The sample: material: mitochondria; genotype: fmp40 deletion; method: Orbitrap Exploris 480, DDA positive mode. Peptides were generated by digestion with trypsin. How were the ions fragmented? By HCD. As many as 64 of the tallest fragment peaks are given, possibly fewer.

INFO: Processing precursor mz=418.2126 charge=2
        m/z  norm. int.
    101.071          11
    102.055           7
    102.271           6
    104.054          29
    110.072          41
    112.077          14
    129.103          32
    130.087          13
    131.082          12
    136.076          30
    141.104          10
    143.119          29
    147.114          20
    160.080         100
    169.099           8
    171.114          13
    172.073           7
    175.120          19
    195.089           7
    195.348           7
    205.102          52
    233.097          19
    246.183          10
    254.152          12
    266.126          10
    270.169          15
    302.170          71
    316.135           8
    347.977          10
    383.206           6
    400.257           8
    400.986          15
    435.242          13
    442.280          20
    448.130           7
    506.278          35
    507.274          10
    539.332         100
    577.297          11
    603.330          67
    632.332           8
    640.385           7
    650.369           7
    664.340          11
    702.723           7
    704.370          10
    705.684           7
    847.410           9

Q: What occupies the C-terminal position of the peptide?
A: Arginine [R].

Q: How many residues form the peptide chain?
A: The peptide is 7 residues long.

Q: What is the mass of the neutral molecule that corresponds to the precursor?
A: The expression (m/z − 1.00728) × 2 evaluates to 834.411 Da.

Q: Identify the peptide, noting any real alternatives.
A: MTPAM[+15.9949]IR
Probability: 0.99

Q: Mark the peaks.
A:
ion	m/z
imm(M)	104.054
y1	175.120
a2	205.102
b2	233.097
y5-CH4SO²⁺	270.169
y5²⁺	302.170
int(PAM[+15.9949])	316.135
y3	435.242
y4-CH4SO	442.280
y4	506.278
y5-CH4SO	539.332
y5	603.330
y6-CH4SO	640.385

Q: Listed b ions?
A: b2.

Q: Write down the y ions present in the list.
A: y1, y3, y4 and y5.

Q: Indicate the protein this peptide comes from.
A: Cytochrome c oxidase assembly factor 3, mitochondrial (COA3, Q3E7B2), residues 16 to 22.

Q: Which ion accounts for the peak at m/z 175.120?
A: The m/z 175.120 peak is y1, meaning the last residue (R), charge 1+.